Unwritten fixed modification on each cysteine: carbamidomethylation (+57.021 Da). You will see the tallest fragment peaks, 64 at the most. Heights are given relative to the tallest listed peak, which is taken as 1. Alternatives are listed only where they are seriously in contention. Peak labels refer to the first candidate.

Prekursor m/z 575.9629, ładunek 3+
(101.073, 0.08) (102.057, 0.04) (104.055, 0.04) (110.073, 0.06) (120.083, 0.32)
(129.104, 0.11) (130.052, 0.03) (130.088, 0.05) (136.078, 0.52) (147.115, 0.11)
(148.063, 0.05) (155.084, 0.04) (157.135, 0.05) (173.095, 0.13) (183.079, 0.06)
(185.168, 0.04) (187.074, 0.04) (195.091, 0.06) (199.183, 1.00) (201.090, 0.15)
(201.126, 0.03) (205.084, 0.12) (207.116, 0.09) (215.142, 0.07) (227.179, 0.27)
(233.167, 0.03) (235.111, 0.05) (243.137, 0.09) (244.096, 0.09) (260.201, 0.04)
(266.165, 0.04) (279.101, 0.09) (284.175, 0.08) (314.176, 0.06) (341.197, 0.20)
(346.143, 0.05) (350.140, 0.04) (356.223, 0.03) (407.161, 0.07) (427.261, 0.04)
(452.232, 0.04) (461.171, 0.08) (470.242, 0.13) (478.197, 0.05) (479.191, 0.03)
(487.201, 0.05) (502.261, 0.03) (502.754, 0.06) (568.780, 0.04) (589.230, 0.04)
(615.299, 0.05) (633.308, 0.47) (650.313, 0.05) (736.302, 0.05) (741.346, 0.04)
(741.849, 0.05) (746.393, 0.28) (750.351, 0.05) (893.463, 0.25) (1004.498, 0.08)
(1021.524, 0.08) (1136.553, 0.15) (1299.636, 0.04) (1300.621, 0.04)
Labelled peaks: y(1) 147.115, y(2) 284.175, y(3) 341.197, y(4) 470.242, y(5) 633.308, y(6) 746.393, y(7) 893.463, y(8) 1021.524, y(9) 1136.553, y(9)^2 568.780, y(10)^2 650.313, y(12)^2 750.351, b(2) 227.179, b(3) 356.223, b(4) 427.261, y(1)-H2O 129.104, y(1)-NH3 130.088, y(2)-H2O 266.165, y(4)-H2O 452.232, y(5)-H2O 615.299, y(8)-NH3 1004.498, y(8)-H2O^2 502.261, y(8)-NH3^2 502.754, y(12)-H2O^2 741.346, a(2) 199.183, EA-CO internal 173.095, EA-H2O internal 183.079, EG internal 187.074, GH internal 195.091, EA internal 201.090, AY-CO internal 207.116, IE-CO internal 215.142, AY internal 235.111, IE internal 243.137, DQ internal 244.096, YD internal 279.101, IEA internal 314.176, AYD internal 350.140, YDQ internal 407.161, AYDQ internal 478.197, YEGH internal 487.201, Q immonium 101.073, E immonium 102.057, H immonium 110.073, F immonium 120.083, Y immonium 136.078, y(12)-H2O^2 M+1 741.849
Call: LIEAYDQFIYEGHK, 99%
Chemical formula: C81H116N18O24; Calculated monoisotopic mass: 1724.8410 Da; Share of listed intensity explained: 88%; Cleavages seen: 12 of 13; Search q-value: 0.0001; Observed mass: 1724.867 Da

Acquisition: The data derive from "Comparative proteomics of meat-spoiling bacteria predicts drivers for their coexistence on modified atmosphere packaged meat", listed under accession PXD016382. Sample details: material: bacterial cells; medium: meat simulation medium; time: exponential growth phase. Protease used: trypsin. Run on Q Exactive HF-X, fragmented with HCD.